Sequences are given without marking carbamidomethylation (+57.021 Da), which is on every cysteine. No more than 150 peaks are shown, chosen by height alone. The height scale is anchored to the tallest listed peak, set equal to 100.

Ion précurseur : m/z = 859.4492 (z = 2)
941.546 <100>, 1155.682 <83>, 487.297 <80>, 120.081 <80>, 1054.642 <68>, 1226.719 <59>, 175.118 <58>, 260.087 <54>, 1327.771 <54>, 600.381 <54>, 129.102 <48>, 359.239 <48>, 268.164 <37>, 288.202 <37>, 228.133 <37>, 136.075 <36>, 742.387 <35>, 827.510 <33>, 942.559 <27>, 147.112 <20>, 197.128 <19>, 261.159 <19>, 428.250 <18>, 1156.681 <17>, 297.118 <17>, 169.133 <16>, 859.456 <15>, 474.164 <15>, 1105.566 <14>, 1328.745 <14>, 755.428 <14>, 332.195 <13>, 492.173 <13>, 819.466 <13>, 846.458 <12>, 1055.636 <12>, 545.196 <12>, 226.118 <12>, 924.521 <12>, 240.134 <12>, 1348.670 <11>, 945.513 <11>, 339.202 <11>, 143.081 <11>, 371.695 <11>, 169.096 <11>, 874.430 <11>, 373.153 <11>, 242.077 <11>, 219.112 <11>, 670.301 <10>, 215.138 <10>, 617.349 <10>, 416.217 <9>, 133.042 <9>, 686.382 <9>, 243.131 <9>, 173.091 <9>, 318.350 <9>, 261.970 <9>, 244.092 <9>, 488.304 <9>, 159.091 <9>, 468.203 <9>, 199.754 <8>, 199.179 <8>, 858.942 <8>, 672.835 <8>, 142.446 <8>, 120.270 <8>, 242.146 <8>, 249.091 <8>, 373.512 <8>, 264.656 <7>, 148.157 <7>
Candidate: GDSMTATLNNLIQALR - firm
PTMs: none | Theoretical neutral mass: 1716.8829 Da | Precursor mass error: +0.6 ppm | Share of listed intensity explained: 54% | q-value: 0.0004 | Measured neutral mass: 1716.884 Da | Order taken from the database: G1-S3, N10-L11
Peaks accounted for:
  175.12 y(1)
  288.20 y(2)
  359.24 y(3)
  487.30 y(4)
  600.38 y(5)
  827.51 y(7)
  941.55 y(8)
  1054.64 y(9)
  1155.68 y(10)
  1226.72 y(11)
  1327.77 y(12)
  260.09 b(3)
  492.17 b(5)
  924.52 y(8)-NH3
  242.08 b(3)-H2O
  474.16 b(5)-H2O
  545.20 b(6)-H2O
  173.09 internal-TA
  197.13 internal-TL-H2O
  215.14 internal-TL
  228.13 internal-LN
  488.30 y(4) 13C
  1055.64 y(9) 13C
  1156.68 y(10) 13C

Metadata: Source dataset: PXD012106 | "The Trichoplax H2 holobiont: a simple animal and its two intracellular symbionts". This sample is of Trichoplax sp. H2 origin. Metaproteomics of whole Trichoplax H2 animals hosting two intracellular bacterial symbionts. Pooled samples of 10 or 30 individuals were analysed to characterise symbiont physiology. No experimental contrast between conditions is designed. The sample: material: whole animals. Proteins were digested with trypsin. Tandem mass spectra were obtained on Q Exactive by means of HCD fragmentation.